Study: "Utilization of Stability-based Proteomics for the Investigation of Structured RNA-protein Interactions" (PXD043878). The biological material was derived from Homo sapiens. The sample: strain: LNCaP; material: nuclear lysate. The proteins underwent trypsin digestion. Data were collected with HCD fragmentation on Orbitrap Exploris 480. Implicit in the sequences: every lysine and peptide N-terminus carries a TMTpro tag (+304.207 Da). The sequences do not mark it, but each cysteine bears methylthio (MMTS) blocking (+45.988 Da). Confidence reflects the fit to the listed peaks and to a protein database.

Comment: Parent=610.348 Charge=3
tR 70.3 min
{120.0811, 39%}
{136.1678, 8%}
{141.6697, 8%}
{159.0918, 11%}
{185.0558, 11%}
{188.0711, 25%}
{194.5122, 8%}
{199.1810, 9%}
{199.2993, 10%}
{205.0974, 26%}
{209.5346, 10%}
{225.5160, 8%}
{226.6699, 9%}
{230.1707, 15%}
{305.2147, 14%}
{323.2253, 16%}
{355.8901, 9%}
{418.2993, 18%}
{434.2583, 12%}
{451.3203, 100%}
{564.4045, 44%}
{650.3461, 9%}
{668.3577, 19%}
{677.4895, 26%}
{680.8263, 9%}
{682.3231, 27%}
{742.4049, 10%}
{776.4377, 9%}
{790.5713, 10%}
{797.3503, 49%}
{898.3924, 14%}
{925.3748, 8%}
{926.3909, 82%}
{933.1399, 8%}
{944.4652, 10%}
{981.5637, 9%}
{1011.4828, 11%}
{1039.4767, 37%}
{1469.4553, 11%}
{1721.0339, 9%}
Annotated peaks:
y1	451.3203
y2	564.4045
y3	677.4895
y4	790.5713
b1	418.2993
b3	682.3231
b4	797.3503
b5	926.3909
b6	1039.4767
a5	898.3924
a6	1011.4828
whole tag	305.2147
Top candidate: ICDDELILIK - 0.99
Monoisotopic mass: 1828.0335 Da; Intensity explained: 55%; Backbone bonds with an ion: 8 of 9; From protein: T-complex protein 1 subunit alpha (TCP1, P17987); Residues: 356-365; Organism: Homo sapiens; Precursor neutral mass: 1828.022 Da